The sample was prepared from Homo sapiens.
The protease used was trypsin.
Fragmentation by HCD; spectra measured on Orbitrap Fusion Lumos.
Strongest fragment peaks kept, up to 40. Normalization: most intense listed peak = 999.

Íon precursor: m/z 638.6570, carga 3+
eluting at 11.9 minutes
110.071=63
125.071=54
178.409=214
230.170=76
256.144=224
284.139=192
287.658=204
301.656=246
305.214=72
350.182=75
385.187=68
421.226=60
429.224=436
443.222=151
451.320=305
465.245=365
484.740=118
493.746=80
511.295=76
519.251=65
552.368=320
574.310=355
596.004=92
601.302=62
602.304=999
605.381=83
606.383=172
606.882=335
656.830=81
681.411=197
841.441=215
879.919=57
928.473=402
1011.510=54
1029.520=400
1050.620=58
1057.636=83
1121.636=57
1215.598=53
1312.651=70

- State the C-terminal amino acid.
  Lysine, K.

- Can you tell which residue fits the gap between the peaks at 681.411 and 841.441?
  A difference of 160.030 is observed; it matches cysteine (C) with carbamidomethylation, residue mass 160.031.

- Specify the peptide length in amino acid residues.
  10 residues.

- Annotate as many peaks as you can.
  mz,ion
602.304,b2
928.473,y5
1029.520,y6
465.245,b1
574.310,a2
552.368,y2
451.320,y1
301.656,b2(2+)
256.144,internal PW-CO
841.441,y4
681.411,y3
284.139,internal PW
443.222,b4(2+)
484.740,b5-H2O(2+)
656.830,y8(2+)
493.746,b5(2+)
350.182,b3(2+)
305.214,intact tag
1312.651,y8
385.187,internal PWT
110.071,imm H
421.226,y4(2+)
1011.510,y6-H2O
1215.598,y7

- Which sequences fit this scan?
  [+304.2071]-C[+57.0215]HPWTSC[+57.0215]ETK[+304.2071] (99%)

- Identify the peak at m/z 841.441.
  m/z 841.441: y4, the last 4 residues (CETK), charge 1+.

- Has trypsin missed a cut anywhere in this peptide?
  No missed sites.